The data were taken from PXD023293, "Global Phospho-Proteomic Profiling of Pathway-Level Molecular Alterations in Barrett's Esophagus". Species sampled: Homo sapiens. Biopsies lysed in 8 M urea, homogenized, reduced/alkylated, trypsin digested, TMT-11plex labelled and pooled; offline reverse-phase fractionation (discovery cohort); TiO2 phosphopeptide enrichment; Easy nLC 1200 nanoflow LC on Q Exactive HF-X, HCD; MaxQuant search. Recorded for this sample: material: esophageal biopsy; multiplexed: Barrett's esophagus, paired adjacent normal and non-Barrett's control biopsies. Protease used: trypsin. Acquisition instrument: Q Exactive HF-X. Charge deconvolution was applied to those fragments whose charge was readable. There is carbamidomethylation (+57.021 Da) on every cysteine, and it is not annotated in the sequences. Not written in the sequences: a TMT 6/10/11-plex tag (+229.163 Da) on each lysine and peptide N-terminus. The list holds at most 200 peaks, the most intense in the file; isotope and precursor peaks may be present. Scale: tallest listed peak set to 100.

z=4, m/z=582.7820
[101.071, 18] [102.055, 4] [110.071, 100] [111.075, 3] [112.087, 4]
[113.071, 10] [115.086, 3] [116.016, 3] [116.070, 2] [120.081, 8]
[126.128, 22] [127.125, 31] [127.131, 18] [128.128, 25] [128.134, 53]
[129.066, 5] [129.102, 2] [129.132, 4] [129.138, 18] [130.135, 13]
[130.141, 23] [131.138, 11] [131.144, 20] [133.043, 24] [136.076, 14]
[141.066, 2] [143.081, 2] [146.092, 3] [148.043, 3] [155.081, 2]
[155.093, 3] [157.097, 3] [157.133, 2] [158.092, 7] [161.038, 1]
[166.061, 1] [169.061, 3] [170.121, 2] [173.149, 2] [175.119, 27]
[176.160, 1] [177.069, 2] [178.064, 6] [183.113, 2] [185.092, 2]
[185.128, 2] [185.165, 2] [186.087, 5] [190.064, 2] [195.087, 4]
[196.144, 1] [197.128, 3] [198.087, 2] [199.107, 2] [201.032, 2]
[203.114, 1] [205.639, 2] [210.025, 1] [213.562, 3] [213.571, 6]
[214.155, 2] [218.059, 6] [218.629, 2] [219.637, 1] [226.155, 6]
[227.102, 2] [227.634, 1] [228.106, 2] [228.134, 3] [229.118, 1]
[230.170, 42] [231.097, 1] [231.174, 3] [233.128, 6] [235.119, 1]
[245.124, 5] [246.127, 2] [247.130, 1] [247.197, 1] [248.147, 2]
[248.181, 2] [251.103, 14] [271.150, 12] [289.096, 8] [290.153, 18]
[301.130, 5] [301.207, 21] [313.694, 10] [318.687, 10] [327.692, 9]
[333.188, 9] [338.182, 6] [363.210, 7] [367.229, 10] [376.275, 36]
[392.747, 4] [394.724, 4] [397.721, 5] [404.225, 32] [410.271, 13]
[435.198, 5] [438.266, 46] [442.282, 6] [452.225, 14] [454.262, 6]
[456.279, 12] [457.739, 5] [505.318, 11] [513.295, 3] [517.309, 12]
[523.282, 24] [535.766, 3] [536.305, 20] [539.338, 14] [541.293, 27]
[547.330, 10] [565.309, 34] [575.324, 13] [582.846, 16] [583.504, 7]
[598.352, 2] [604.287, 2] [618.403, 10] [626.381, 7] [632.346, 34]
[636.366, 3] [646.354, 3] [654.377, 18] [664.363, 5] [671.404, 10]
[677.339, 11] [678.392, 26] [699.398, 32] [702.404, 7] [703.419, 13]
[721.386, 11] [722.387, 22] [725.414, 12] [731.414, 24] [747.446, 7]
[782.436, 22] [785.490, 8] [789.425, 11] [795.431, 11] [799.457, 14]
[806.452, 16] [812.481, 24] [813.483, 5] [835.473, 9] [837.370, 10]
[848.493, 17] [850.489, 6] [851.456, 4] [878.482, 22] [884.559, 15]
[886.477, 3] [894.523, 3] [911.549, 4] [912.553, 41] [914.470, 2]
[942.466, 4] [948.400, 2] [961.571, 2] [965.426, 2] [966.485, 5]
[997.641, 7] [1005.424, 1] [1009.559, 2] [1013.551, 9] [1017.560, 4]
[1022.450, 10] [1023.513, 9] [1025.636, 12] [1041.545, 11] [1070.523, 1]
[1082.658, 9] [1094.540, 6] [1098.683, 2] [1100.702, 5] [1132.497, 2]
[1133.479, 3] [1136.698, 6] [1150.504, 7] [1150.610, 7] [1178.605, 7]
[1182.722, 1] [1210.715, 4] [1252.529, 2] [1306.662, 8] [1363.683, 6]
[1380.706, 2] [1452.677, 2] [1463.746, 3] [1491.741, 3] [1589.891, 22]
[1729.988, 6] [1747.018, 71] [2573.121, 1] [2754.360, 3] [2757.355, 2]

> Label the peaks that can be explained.
Imm-Q (101.071) | Imm-H (110.071) | Imm-H+i (111.075) | Imm-R-NH3 (112.087) | Imm-F (120.081) | tag reporter (126.128) | tag reporter (127.125) | tag reporter (127.131) | tag reporter (128.128) | tag reporter (128.134) | tag reporter (129.132) | tag reporter (129.138) | tag reporter (130.135) | tag reporter (130.141) | tag reporter (131.138) | tag reporter (131.144) | Imm-C(cam) (133.043) | Imm-Y (136.076) | y1-NH3 (158.092) | y1 (175.119) | b2²⁺ (219.637) | cleaved tag (230.170) | cleaved tag+i (231.174) | y2-NH3 (245.124) | b1 (301.207) | y3 (333.188) | y4 (404.225) | a2 (410.271) | b2 (438.266) | y5 (517.309) | a3 (547.330) | b3 (575.324) | b4 (632.346) | y6 (677.339) | a5 (703.419) | b5 (731.414) | y7 (837.370) | a6 (850.489) | b6 (878.482) | y8-NH3 (948.400) | y8 (965.426) | y9-NH3 (1005.424) | a7 (1013.551) | y9 (1022.450) | b7 (1041.545) | y10-H2O (1132.497) | y10-NH3 (1133.479) | y10 (1150.504) | a8 (1150.610) | b8 (1178.605) | b9 (1306.662) | b10 (1363.683) | a11 (1463.746) | b11 (1491.741)

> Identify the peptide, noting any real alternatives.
{"AHHGVFYHQGQCCIAASR": "99%"}

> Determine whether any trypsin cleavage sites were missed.
There are none.